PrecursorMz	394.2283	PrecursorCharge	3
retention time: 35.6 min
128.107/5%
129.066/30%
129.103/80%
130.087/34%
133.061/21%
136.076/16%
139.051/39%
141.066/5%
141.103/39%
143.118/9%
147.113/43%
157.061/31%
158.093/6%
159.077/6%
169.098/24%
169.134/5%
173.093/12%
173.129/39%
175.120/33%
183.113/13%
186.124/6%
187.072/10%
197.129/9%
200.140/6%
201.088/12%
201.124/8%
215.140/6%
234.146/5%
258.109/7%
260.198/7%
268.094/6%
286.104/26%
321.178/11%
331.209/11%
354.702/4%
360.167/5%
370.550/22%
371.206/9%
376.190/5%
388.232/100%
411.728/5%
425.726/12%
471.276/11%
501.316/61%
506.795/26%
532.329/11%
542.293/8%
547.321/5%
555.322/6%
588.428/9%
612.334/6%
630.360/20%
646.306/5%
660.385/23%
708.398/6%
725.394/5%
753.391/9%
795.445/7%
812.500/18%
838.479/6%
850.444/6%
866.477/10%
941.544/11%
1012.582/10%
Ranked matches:
* APAEAERPVLK, 0.99
Modifications: none
Chemical formula: C52H89N15O16
Monoisotopic mass: 1179.6612 Da
Bonds covered: 6 of 10
Neutral mass: 1179.663 Da
Order not fixed by the main ion series: A5-V9
Peak assignments:
- y_1-H2O+, 129.103
- y_1-NH3+, 130.087
- a_2+, 141.103
- y_1+, 147.113
- b_2+, 169.098
- y_2+, 260.198
- y_10+++, 370.550
- y_8++, 471.276
- y_9++, 506.795
- y_10++, 555.322
- y_7+, 812.500
- y_8+, 941.544
- y_9+, 1012.582

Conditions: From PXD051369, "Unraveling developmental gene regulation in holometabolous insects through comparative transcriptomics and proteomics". The sample was obtained from Bombyx mori. Protein cleavage by trypsin. Instrument and fragmentation method: Orbitrap Exploris 480, HCD.